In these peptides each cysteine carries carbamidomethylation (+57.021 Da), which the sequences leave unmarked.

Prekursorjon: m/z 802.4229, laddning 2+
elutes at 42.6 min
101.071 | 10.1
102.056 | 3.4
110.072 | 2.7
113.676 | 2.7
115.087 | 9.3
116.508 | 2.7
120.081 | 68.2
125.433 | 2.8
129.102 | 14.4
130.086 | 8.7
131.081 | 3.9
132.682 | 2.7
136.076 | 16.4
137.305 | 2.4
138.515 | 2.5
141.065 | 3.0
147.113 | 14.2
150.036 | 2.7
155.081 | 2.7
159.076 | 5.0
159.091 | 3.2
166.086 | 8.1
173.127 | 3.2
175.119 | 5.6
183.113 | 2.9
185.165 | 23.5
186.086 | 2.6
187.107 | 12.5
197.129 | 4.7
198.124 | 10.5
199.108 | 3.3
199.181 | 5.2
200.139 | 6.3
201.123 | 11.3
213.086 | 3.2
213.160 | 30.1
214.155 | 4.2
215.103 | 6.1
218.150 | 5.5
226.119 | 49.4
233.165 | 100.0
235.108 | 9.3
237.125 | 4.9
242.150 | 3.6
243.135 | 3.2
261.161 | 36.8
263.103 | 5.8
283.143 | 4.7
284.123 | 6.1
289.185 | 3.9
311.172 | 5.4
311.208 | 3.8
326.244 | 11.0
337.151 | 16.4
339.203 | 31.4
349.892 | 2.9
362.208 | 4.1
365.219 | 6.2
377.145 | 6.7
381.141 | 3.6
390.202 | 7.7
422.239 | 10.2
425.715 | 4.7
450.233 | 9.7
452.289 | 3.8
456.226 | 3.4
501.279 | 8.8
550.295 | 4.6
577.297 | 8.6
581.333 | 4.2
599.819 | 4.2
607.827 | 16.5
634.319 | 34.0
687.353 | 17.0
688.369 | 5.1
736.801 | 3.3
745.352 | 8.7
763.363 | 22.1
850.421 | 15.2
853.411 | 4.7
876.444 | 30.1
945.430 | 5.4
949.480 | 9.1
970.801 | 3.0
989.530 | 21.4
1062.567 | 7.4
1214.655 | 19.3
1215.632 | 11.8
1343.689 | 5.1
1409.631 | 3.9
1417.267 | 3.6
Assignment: FIEPQIIEGPDFAK
Posterior probability: 99%
PTMs: none; Chemical formula: C76H114N16O22; Precursor error: +1.2 ppm; Matched intensity: 62%; Backbone bonds with an ion: 10 of 13; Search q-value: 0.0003; Organism: Salmo salar; Measured neutral mass: 1602.831 Da; Residues whose order the peaks leave open: F1-I2, P4-Q5, P10-D11
Assigned peaks: 147.113 = y1 | 218.150 = y2 | 365.219 = y3 | 577.297 = y5 | 634.319 = y6 | 763.363 = y7 | 876.444 = y8 | 989.530 = y9 | 1214.655 = y11 | 607.827 = y11²⁺ | 1343.689 = y12 | 261.161 = b2 | 390.202 = b3 | 129.102 = y1-H2O | 130.086 = y1-NH3 | 200.139 = y2-H2O | 201.123 = y2-NH3 | 745.352 = y7-H2O | 550.295 = y10-H2O²⁺ | 233.165 = a2 | 362.208 = a3 | 155.081 = internal GP | 198.124 = internal PQ-CO | 213.086 = internal PD | 214.155 = internal QI-CO | 226.119 = internal PQ | 235.108 = internal DF-CO | 242.150 = internal QI | 243.135 = internal IE | 263.103 = internal DF | 284.123 = internal EGP | 339.203 = internal PQI | 452.289 = internal PQII | 581.333 = internal PQIIE | 101.071 = immonium Q | 102.056 = immonium E | 120.081 = immonium F

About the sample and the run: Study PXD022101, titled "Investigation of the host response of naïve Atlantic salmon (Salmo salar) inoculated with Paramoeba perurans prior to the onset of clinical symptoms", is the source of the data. The sample originates from Salmo salar. Conditions of this sample: material: blood serum. The digesting enzyme was trypsin. Peptides were fragmented with HCD and the spectra were recorded on Q Exactive.